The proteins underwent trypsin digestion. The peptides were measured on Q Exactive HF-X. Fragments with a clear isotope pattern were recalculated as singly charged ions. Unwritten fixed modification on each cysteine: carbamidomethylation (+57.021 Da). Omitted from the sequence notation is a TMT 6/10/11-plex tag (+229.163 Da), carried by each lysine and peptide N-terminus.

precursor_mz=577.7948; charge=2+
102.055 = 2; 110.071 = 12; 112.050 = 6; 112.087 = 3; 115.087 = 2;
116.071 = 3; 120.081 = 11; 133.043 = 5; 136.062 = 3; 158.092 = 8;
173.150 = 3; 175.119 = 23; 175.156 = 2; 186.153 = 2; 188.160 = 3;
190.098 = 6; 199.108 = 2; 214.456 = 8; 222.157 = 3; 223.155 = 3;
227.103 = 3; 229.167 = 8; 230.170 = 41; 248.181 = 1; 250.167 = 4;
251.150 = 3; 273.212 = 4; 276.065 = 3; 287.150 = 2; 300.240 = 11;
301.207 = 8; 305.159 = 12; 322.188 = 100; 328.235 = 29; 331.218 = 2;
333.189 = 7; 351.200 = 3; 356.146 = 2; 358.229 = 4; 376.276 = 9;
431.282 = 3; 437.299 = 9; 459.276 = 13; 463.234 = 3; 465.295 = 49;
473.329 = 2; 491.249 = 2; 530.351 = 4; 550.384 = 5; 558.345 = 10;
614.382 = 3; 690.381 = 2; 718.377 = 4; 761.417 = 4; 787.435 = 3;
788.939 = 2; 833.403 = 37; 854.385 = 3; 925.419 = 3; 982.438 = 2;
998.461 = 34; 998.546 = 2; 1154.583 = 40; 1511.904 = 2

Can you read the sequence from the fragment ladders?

The precursor, m/z 577.7948 with charge state 2+, has neutral mass 1153.575 Da.

From the C-terminus, the y series, with water plus one proton (19.018) as its origin:
y1 175.119: +156.101 = R
y2 322.188: +147.069 = F
y? 854.385: +532.197 = an unresolved gap
Spacing between the final y ion and MH+: 300.20 = A with the terminal +229.16

b ions, from the N-terminus, starting at a proton (1.007):
b1 301.207: +300.200 = A with the terminal +229.16
b2 358.229: +57.022 = G
b3 459.276: +101.047 = T
b4 558.345: +99.069 = V
b5 718.377: +160.032 = C(+57.02)
b6 833.403: +115.026 = D
How far from the last b ion to MH+ minus water? 303.17 = perhaps F + R (order unknown)

For the matched peptide, AGTVCDFR, the calculated mass is 1153.575 Da.

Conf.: high
Fragment assignments: 112.087 -> imm R-NH3, 120.081 -> imm F, 133.043 -> imm C(cam), 158.092 -> y1-NH3, 175.119 -> y1, 230.170 -> tag ion, 273.212 -> a1, 301.207 -> b1, 305.159 -> y2-NH3, 322.188 -> y2, 358.229 -> b2, 431.282 -> a3, 459.276 -> b3, 530.351 -> a4, 558.345 -> b4, 690.381 -> a5, 718.377 -> b5, 833.403 -> b6, 854.385 -> y7, 1154.583 -> precursor